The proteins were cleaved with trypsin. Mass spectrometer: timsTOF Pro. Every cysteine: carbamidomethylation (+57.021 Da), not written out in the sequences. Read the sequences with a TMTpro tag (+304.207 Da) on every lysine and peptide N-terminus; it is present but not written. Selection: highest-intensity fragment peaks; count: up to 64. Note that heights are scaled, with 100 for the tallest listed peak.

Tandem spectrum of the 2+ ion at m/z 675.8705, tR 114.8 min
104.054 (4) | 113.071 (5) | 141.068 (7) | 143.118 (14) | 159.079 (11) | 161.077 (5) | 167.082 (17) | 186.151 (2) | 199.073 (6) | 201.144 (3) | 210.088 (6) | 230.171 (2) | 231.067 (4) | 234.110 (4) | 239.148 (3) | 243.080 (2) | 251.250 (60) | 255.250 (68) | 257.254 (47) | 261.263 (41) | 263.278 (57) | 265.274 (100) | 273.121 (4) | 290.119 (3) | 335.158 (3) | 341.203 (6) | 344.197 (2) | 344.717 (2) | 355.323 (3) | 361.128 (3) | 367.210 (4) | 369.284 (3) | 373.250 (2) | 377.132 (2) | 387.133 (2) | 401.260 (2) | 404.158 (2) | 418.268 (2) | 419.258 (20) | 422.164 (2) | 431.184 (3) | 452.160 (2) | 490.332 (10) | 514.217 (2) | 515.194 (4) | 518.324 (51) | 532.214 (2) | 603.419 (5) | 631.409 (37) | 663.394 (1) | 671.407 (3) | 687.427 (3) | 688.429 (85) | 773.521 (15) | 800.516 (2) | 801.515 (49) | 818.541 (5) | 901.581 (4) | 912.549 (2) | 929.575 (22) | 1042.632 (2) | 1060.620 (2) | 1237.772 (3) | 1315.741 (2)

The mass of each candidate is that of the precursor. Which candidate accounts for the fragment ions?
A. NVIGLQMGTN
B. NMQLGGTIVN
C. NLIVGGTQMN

The answer is A. Ion matches (b and y): 9 for A, 1 for B and 2 for C.

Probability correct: 0.99
Peak annotations: 104.054 = M immonium; 234.110 = y2; 273.121 = y3-H2O; 290.119 = int. MGT; 404.158 = y4-H2O; 419.258 = b1; 422.164 = y4; 490.332 = a2; 518.324 = b2; 532.214 = y5-H2O; 603.419 = a3; 631.409 = b3; 671.407 = b4-NH3; 688.429 = b4; 773.521 = a5; 801.515 = b5; 901.581 = a6; 912.549 = b6-NH3; 929.575 = b6; 1060.620 = b7